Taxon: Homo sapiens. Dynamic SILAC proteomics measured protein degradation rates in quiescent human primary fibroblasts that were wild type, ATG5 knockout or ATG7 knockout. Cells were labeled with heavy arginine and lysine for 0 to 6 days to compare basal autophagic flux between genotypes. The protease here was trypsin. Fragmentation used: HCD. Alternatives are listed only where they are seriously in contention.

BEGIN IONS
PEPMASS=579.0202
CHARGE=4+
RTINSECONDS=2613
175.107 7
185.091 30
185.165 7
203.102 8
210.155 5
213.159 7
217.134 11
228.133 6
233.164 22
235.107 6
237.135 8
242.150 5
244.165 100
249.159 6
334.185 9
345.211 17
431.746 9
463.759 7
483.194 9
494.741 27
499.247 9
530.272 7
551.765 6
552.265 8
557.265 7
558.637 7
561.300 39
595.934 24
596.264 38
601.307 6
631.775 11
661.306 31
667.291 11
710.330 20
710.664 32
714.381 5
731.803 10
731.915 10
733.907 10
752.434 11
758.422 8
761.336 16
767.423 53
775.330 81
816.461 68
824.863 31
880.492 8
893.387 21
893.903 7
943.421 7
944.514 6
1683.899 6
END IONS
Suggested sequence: SPFPVHVSEAC[+57.0215]NPNAC[+57.0215]RASGR [very high]
PTMs: carbamidomethylation on C11 and carbamidomethylation on C16
Calculated monoisotopic mass: 2312.0539 Da
Precursor mass error: -0.9 ppm
Measured neutral mass: 2312.052 Da
Order not fixed by the main ion series: S1-P2, P4-V5, P13-R21
Annotated peaks: 185.091 [b2]; 334.185 [PVH internal]; 494.741 [y9 2+]; 551.765 [y10 2+]; 552.265 [y10 2+ isotope]; 595.934 [y16 3+]; 596.264 [y16 3+ isotope]; 631.775 [y11 2+]; 661.306 [y18 3+]; 667.291 [y12 2+]; 710.330 [y19 3+]; 710.664 [y19 3+ isotope]; 731.803 [y13 2+]; 775.330 [y14 2+]; 824.863 [y15 2+]; 893.387 [y16 2+]